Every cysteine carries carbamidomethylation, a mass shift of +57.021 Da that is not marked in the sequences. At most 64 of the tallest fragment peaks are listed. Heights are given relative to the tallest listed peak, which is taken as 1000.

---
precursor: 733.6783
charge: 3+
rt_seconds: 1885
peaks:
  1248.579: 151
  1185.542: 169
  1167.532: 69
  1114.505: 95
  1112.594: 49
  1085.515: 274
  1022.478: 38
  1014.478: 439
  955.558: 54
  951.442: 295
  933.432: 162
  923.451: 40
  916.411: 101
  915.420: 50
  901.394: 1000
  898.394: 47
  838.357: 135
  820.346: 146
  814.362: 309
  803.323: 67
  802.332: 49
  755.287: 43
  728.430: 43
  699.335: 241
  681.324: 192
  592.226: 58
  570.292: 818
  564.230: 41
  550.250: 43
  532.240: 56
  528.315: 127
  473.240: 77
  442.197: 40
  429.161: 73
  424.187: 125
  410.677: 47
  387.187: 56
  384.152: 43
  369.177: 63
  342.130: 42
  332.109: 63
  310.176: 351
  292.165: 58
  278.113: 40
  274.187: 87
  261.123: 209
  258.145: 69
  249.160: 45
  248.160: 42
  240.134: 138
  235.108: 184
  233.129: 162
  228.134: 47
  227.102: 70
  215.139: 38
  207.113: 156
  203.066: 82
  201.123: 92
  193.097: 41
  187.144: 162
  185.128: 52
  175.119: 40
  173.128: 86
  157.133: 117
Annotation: y2 +YK at 310.176 | y3 +Y at 473.240 | y4 +P at 570.292 | y5 +E at 699.335 | y6 +D at 814.362 | y7 +S at 901.394 | y8 +I at 1014.478 | y9 +A at 1085.515 | y10 +Y at 1248.579 | b2 +EK at 258.145 | b3 +E at 387.187 | b4 +Y at 550.250 | b7 +NSS at 838.357 | b8 +I at 951.442 | b9 +Y at 1114.505 | b10 +A at 1185.542 | y2-H2O at 292.165 | y7-H2O++ at 442.197 | b2-H2O at 240.134 | b3-H2O at 369.177 | b4-H2O at 532.240 | b7-H2O at 820.346 | b7-H2O++ at 410.677 | b8-H2O at 933.432 | b10-H2O at 1167.532 | a8 at 923.451 | internal AI-CO at 157.133 | internal SI-CO at 173.128 | internal AI at 185.128 | internal SI at 201.123 | internal SD at 203.066 | internal YA-CO at 207.113 | internal EP at 227.102 | internal PY-CO at 233.129 | internal YA at 235.108 | internal PY at 261.123 | internal YN at 278.113 | internal SDE at 332.109 | internal DEP at 342.130 | internal PYY at 424.187 | internal SDEP at 429.161
Rank 1: EKEYNSSIYAISDEPYYK, secure
Modified residues: none
Theoretical neutral mass: 2198.0055 Da
Matched intensity: 82%
Bond coverage: 13 of 17
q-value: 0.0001
Protein: Aminotransferase (Cthe_0580, A3DCY7)
Taxon: Acetivibrio thermocellus
Measured neutral mass: 2198.013 Da
Order not fixed by the main ion series: E1-K2, N5-S7, Y17-K18

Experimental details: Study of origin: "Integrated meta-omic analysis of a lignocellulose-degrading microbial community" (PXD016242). Sample details: organism: SEM1b microbial consortium (Ruminiclostridium thermocellum, Coprothermobacter proteolyticus, Methanothermobacter thermautotrophicus and others); material: cells from culture; medium: spruce cellulose medium; time: 23 h. Cleaved with trypsin. The measurements used Q Exactive as the mass spectrometer and HCD for fragmentation.